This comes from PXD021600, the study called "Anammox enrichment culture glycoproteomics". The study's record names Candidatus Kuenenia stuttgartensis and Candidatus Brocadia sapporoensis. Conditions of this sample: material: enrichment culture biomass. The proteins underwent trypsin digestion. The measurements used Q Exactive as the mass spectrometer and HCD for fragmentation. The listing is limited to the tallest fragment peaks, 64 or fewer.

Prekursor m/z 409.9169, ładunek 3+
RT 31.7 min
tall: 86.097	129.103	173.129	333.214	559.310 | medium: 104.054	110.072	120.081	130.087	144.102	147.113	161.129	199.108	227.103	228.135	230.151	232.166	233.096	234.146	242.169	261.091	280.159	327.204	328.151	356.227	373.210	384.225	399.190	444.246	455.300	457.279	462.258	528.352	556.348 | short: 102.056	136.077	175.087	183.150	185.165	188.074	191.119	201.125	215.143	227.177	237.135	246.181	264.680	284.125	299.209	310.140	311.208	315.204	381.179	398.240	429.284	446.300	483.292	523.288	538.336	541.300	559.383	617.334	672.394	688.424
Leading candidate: unassigned
Observed mass: 1226.729 Da